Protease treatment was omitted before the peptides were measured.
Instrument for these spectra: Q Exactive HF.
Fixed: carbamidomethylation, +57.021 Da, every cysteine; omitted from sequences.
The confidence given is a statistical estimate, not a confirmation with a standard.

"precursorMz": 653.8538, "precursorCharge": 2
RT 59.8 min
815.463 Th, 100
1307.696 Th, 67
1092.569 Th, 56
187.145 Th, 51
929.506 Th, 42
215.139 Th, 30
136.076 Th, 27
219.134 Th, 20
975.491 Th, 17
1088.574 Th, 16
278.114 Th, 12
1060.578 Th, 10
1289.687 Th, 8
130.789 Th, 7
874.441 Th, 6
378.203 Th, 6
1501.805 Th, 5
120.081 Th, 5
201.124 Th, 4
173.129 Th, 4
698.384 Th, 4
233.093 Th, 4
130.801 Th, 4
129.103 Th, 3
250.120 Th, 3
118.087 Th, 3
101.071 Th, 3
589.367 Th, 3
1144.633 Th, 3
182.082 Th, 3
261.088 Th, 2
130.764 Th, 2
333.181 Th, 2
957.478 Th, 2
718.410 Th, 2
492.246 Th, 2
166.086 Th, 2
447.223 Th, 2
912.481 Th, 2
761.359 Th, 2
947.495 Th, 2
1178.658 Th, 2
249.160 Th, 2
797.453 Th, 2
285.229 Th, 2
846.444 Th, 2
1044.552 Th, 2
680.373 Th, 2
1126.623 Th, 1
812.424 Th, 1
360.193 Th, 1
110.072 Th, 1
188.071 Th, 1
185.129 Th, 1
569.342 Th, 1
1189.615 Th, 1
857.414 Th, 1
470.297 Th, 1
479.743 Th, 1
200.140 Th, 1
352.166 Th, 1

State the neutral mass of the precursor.
Subtract 1.00728 from the m/z and multiply the result by 2: 1305.693 Da.

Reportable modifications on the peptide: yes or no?
Negative.

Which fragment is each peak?
mz,ion
118.087,y1
136.076,imm(Y)
187.145,a2
201.124,y2-H2O
215.139,b2
219.134,y2
250.120,internal YN-CO
278.114,internal YN
360.193,b3-H2O
378.203,b3
492.246,b4
589.367,y5
698.384,internal PERTIT
718.410,y6
797.453,y7-H2O
815.463,y7
846.444,a7
857.414,b7-NH3
874.441,b7
912.481,y8-NH3
929.506,y8
947.495,a8
957.478,b8-H2O
975.491,b8
1060.578,a9
1088.574,b9
1092.569,y9
1189.615,b10

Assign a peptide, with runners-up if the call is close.
1) TLYNPERTITV (confidence 0.99)

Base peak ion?
m/z 815.463: y7, the last 7 residues (PERTITV), charge 1+.

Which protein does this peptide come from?
Insulin-like growth factor 2 mRNA-binding protein 1 (IGF2BP1, Q9NZI8), residues 319 to 329 (not unique: other genes encoding it, 1).

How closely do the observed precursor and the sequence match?
The expected m/z is 653.8537, making the error +0.1 ppm.

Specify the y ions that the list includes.
y1, y2, y5, y6, y7, y8 and y9.